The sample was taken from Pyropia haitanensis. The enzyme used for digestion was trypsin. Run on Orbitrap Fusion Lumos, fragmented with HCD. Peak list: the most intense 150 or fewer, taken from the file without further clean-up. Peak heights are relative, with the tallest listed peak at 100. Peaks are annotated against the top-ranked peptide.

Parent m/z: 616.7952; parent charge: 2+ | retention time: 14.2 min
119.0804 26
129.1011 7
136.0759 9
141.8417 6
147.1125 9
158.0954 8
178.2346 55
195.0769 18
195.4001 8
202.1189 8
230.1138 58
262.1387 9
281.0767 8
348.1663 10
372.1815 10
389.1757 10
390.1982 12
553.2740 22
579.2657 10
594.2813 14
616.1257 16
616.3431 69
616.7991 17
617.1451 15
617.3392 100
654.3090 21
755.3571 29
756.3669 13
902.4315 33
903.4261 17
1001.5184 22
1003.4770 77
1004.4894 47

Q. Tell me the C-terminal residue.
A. Lysine, symbol K.

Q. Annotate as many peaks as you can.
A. 129.1011 (y1-H2O), 136.0759 (immonium Y), 147.1125 (y1), 202.1189 (a2), 230.1138 (b2), 262.1387 (y2), 390.1982 (y3), 654.3090 (y5), 755.3571 (y6), 756.3669 (y6 isotope), 902.4315 (y7), 1003.4770 (y8), 1004.4894 (y8 isotope)

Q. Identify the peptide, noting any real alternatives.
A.
1. TQTFTTYQDK (confident)

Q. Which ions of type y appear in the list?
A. y1, y2, y3, y5, y6, y7 and y8.

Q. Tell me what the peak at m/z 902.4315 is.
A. It is y7 at m/z 902.4315: the last 7 residues (FTTYQDK), charge 1+.